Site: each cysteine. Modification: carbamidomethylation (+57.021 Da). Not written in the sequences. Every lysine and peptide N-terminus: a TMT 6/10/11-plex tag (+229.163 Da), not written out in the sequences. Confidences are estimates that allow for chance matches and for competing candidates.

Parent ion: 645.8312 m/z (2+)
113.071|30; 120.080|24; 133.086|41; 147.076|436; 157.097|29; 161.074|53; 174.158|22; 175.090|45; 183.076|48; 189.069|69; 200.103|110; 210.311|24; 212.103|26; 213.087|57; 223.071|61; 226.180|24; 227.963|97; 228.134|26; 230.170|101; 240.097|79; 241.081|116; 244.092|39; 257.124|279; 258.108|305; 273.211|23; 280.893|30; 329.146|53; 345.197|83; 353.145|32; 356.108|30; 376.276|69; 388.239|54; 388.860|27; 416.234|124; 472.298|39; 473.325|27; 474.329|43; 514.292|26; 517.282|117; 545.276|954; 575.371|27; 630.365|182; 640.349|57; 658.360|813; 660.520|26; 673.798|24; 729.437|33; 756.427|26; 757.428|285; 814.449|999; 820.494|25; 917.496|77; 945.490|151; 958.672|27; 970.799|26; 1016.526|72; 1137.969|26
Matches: {"DAEIVGMAQQ": "near certain"}
Share of listed intensity explained: 81%
Bonds covered: 9 of 9
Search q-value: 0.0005
Precursor neutral mass: 1289.648 Da
Order not shown by the fragments: none
What each peak is:
113.071|30 <unassigned>; 120.080|24 <unassigned>; 133.086|41 <unassigned>; 147.076|436 <y1>; 157.097|29 <int. VG>; 161.074|53 <int. GM-CO>; 174.158|22 <unassigned>; 175.090|45 <unassigned>; 183.076|48 <unassigned>; 189.069|69 <int. GM>; 200.103|110 <int. AQ>; 210.311|24 <unassigned>; 212.103|26 <unassigned>; 213.087|57 <unassigned>; 223.071|61 <unassigned>; 226.180|24 <unassigned>; 227.963|97 <unassigned>; 228.134|26 <unassigned>; 230.170|101 <tag ion>; 240.097|79 <unassigned>; 241.081|116 <unassigned>; 244.092|39 <unassigned>; 257.124|279 <y2-H2O>; 258.108|305 <y2-NH3>; 273.211|23 <unassigned>; 280.893|30 <unassigned>; 329.146|53 <y3-NH3>; 345.197|83 <b1>; 353.145|32 <unassigned>; 356.108|30 <unassigned>; 376.276|69 <unassigned>; 388.239|54 <a2>; 388.860|27 <unassigned>; 416.234|124 <b2>; 472.298|39 <unassigned>; 473.325|27 <unassigned>; 474.329|43 <unassigned>; 514.292|26 <unassigned>; 517.282|117 <a3>; 545.276|954 <b3>; 575.371|27 <unassigned>; 630.365|182 <a4>; 640.349|57 <b4-H2O>; 658.360|813 <b4>; 660.520|26 <unassigned>; 673.798|24 <unassigned>; 729.437|33 <a5>; 756.427|26 <unassigned>; 757.428|285 <b5>; 814.449|999 <b6>; 820.494|25 <unassigned>; 917.496|77 <a7>; 945.490|151 <b7>; 958.672|27 <unassigned>; 970.799|26 <unassigned>; 1016.526|72 <b8>; 1137.969|26 <unassigned>

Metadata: The sample under study is from Drosophila melanogaster. Recorded for this sample: material: embryos; time: 18-24 h after egg laying; extract: anti-HA immunoprecipitation; mixed conditions: BRWD3-HA IP and Oregon-R control IP, 3 replicates each. Protease for the digest: trypsin. Fragmentation by HCD; spectra measured on Orbitrap Fusion.